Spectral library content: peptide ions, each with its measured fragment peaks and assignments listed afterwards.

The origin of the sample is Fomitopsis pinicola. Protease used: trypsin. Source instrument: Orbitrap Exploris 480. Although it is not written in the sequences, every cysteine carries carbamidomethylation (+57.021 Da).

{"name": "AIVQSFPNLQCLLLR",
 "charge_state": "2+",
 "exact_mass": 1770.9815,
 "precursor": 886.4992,
 "mz": [120.081, 123.541, 129.102, 148.575, 154.376, 157.133, 175.119, 185.128, 195.099, 211.108, 226.542, 226.574, 228.134, 284.196, 288.134, 288.204, 297.155, 315.167, 345.158, 353.225, 401.217, 401.288, 412.250, 563.821, 564.322, 657.367, 709.535, 736.402, 802.473, 1029.595, 1121.895, 1126.637, 1273.702, 1360.737, 1362.725, 1471.817, 1488.808],
 "h": [84, 30, 40, 36, 30, 183, 76, 198, 37, 43, 940, 132, 138, 83, 34, 36, 74, 40, 42, 35, 37, 30, 38, 69, 74, 40, 36, 46, 78, 49, 39, 999, 196, 280, 44, 40, 92],
 "label": ["immonium F", "", "", "", "", "a2", "y1", "b2", "", "", "", "", "internal-VQ", "b3", "", "y2", "internal-VQS-H2O", "internal-VQS", "", "", "", "y3", "b4", "y9++", "y9++ isotope", "y5-NH3", "", "y12-NH3++", "y6", "y8", "", "y9", "y10", "y11", "", "", "y12"]}
Probability: 0.99

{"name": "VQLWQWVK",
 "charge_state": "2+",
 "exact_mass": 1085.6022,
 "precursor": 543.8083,
 "mz": [129.102, 130.086, 141.103, 147.113, 159.092, 183.113, 187.086, 194.081, 197.129, 200.139, 211.108, 214.155, 226.551, 228.134, 246.180, 258.160, 286.155, 287.151, 298.119, 300.170, 315.145, 341.218, 411.203, 414.215, 428.228, 432.260, 485.268, 501.226, 527.299, 539.261, 560.317, 586.312, 600.296, 614.307, 713.377, 725.345, 746.396, 859.481, 970.511, 987.544],
 "h": [112, 156, 50, 350, 263, 49, 46, 175, 100, 99, 419, 65, 414, 999, 134, 64, 46, 66, 67, 176, 378, 77, 57, 81, 377, 448, 214, 155, 46, 101, 227, 46, 53, 137, 62, 69, 466, 747, 237, 109],
 "label": ["y1-H2O", "y1-NH3", "", "y1", "immonium W", "", "", "", "", "a2", "b2-NH3", "", "", "b2", "y2", "internal-WV-CO", "internal-WV", "internal-WQ-CO", "", "internal-LW", "internal-WQ", "b3", "", "internal-QWV", "internal-QLW", "y3", "", "internal-WQW", "b4", "", "y4", "", "internal-WQWV", "internal-LWQW", "", "", "y5", "y6", "y7-NH3", "y7"]}
Probability: 0.99

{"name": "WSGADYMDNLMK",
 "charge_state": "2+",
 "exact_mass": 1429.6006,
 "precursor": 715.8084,
 "mz": [120.081, 127.088, 129.102, 130.065, 130.086, 132.081, 136.076, 147.113, 156.081, 157.079, 157.134, 159.092, 160.929, 165.103, 170.060, 174.090, 174.423, 175.119, 226.550, 228.113, 229.096, 238.440, 246.125, 256.110, 274.120, 276.135, 456.166, 474.199, 505.280, 528.269, 620.314, 751.347, 853.842, 912.522, 914.413, 1026.572, 1140.697, 1155.615, 1157.500, 1244.540],
 "h": [519, 73, 161, 341, 109, 141, 365, 137, 115, 62, 107, 753, 77, 159, 125, 86, 70, 150, 999, 86, 76, 68, 103, 91, 86, 206, 89, 106, 134, 70, 94, 112, 73, 408, 129, 154, 74, 182, 191, 212],
 "label": ["", "", "y1-H2O", "", "y1-NH3", "", "immonium Y", "y1", "", "", "", "immonium W", "", "", "", "", "", "", "", "", "", "", "a2", "b2-H2O", "b2", "", "", "", "y4", "", "y5", "y6", "", "", "y7", "", "", "", "y10", "y11"]}
Probability: 0.99

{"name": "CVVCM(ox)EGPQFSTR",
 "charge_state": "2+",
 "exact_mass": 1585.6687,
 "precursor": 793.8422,
 "mz": [174.484, 183.232, 226.550, 232.111, 260.107, 359.177, 363.200, 435.173, 563.938, 735.367, 921.447, 1004.474, 1068.491, 1164.511, 1228.505, 1263.558, 1327.573],
 "h": [78, 77, 999, 634, 458, 96, 128, 76, 114, 101, 209, 104, 99, 277, 210, 169, 160],
 "label": ["", "", "", "a2", "b2", "b3", "y3", "", "", "y6", "y8", "", "y9", "y10-CH4SO", "y10", "", "y11"]}
Probability: 0.99